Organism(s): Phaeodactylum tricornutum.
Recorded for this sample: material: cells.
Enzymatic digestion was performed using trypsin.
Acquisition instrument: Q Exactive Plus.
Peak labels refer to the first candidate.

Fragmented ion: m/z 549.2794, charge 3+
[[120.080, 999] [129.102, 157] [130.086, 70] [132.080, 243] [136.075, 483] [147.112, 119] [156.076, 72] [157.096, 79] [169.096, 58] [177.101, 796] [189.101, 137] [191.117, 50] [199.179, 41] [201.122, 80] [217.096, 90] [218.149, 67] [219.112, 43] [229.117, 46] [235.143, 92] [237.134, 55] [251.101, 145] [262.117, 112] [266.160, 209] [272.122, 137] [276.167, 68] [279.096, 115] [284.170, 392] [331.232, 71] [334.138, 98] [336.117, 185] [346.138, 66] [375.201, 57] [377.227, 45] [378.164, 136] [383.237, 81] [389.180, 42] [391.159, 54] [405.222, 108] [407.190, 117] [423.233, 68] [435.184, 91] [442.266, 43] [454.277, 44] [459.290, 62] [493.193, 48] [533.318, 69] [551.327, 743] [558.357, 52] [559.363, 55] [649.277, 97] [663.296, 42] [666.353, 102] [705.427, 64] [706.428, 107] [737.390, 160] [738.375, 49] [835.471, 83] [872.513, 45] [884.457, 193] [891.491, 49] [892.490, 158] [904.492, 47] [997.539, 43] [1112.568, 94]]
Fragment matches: 147.11 -> y1 +K, 284.17 -> y2 +H, 383.24 -> y3 +V, 454.28 -> y4 +A, 551.33 -> y5 +P, 276.17 -> y5(2+), 666.35 -> y6 +D, 737.39 -> y7 +A, 884.46 -> y8 +F, 997.54 -> y9 +I, 1112.57 -> y10 +D, 157.10 -> b2 +VG, 272.12 -> b3 +D, 435.18 -> b4 +Y, 649.28 -> b6 +VD, 130.09 -> y1-NH3, 266.16 -> y2-H2O, 129.10 -> a2, 407.19 -> a4, 169.10 -> internal PA, 191.12 -> internal FA-CO, 201.12 -> internal DI-CO, 219.11 -> internal FA, 229.12 -> internal DI, 237.13 -> internal VH, 251.10 -> internal DY-CO, 279.10 -> internal DY, 334.14 -> internal FAD, 336.12 -> internal GDY, 378.16 -> internal DYV, 405.22 -> internal PAVH, 493.19 -> internal DYVD, 120.08 -> imm. F, 136.08 -> imm. Y
Top hit: VGDYVDIFADPAVHK
P(correct): 99%
Runners-up: nothing close
Formula: C76H112N18O23; Monoisotopic mass: 1644.8148 Da; Precursor error: +1.0 ppm; Share of listed intensity explained: 65%; Backbone bonds with an ion: 13 of 14; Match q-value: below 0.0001; Species: Phaeodactylum tricornutum